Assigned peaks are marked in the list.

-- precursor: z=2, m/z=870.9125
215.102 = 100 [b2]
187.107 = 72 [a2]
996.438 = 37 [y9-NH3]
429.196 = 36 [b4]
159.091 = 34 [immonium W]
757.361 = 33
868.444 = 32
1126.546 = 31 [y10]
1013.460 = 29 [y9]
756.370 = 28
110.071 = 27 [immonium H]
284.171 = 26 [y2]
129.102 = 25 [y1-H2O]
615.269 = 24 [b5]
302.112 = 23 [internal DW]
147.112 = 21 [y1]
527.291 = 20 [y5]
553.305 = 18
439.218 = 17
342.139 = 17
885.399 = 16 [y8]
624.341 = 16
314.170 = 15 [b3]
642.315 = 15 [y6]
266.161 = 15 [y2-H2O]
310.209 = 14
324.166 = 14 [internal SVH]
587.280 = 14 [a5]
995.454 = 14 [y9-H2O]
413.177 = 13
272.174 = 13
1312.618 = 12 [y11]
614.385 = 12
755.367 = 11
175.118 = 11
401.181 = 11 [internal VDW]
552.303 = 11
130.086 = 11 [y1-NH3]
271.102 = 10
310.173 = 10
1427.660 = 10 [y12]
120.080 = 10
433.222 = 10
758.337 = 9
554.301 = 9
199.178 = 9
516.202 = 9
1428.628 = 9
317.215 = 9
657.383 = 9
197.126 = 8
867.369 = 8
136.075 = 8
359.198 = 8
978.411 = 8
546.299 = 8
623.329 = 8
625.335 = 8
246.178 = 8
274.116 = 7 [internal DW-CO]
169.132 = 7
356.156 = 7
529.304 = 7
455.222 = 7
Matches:
1. DVVDWIQQDDGSVHK - confident
Mods: none
Chemical formula: C75H113N21O27
Calculated mass: 1739.8115 Da
Explained intensity: 59%
Bonds covered: 10 of 14
Precursor neutral mass: 1739.810 Da
Stretches of unproven order: D1-V2, Q8-D9, G11-V13

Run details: organism=Homo sapiens. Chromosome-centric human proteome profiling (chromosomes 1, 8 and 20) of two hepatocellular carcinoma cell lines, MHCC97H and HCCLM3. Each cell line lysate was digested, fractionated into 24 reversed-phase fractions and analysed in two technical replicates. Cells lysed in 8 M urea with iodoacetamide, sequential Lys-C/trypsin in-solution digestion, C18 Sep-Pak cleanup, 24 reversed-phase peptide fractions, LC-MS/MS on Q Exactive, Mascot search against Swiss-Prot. The sample: run type: fraction series; strain: MHCC97H; material: cells; health: hepatocellular carcinoma; method: Q Exactive, data-dependent LC-MS/MS. Acquired with HCD fragmentation.